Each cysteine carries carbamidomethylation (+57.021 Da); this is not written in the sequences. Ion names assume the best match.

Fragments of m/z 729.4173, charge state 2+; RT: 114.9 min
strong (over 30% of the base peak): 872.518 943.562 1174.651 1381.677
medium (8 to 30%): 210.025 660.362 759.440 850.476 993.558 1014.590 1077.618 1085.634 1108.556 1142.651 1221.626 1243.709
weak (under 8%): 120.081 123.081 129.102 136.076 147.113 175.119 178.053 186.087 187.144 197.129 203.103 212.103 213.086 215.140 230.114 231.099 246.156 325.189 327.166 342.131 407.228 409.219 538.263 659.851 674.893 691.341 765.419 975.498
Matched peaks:
- 175.119: y(1)
- 187.144: a(2)
- 197.129: b(2)-H2O
- 203.103: internal TT
- 212.103: internal TGA-H2O
- 213.086: internal TE-H2O
- 215.140: b(2)
- 230.114: internal TGA
- 231.099: internal TE
- 246.156: y(2)
- 660.362: y(6)
- 759.440: y(7)
- 872.518: y(8)
- 943.562: y(9)
- 1014.590: y(10)
- 1085.634: y(11)
- 1142.651: y(12)
- 1243.709: y(13)
Candidates, best first: {"LTTGAAALVAITEAR": "99%"}
Modified residues: none; Chemical formula: C63H112N18O21; Monoisotopic mass: 1456.8249 Da; Precursor error: -3.4 ppm; Explained intensity: 43%; Bonds covered: 10 of 14; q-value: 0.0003; Source protein: SAC domain-containing protein (CHLRE_09g388750v5, A0A2K3DDN4); Residues: 69-83

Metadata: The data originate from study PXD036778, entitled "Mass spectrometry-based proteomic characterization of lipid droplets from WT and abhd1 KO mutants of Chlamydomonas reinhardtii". Species of origin: Chlamydomonas reinhardtii. The sample: material: isolated lipid droplets; treatment: nitrogen starvation; genotype: abhd1-1 knockout. Proteolytic enzyme: trypsin. Mass spectrometer: Q Exactive HF.